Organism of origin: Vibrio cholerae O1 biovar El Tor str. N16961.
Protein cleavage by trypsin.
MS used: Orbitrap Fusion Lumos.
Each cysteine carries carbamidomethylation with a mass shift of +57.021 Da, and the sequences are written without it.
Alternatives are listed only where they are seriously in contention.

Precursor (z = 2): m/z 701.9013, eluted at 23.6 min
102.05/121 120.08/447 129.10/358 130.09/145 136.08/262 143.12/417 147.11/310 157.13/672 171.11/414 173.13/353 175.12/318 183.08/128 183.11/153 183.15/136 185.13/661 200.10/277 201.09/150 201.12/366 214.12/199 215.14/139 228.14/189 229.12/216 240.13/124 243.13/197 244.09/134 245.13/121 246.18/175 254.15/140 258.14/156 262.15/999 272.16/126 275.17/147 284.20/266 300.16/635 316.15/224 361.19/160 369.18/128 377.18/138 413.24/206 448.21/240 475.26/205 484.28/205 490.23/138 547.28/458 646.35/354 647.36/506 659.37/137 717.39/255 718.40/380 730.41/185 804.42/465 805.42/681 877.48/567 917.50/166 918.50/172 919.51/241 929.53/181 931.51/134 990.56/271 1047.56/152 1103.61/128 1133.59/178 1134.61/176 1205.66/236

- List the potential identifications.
  AVELLFAAIAEQK
Match confidence: high, 99%
Could also be: -

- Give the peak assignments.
  * 147.11 = y1+
* 275.17 = y2+
* 475.26 = y4+
* 659.37 = y6+
* 730.41 = y7+
* 877.48 = y8+
* 990.56 = y9+
* 171.11 = b2+
* 300.16 = b3+
* 413.24 = b4+
* 129.10 = y1-H2O+
* 130.09 = y1-NH3+
* 258.14 = y2-NH3+
* 143.12 = a2+
* 272.16 = a3+
* 102.05 = immonium E
* 120.08 = immonium F
Probably co-isolated: AIVAEVNEAASGALSAVVADSR [z=3] - y1+ 175.12, b2+ 185.13, y2+ 262.15, b3+ 284.20, y3+ 377.18, y4+ 448.21, b5+ 484.28, y5+ 547.28, y6+ 646.35, y7+ 717.39, y8+ 804.42, y9+ 917.50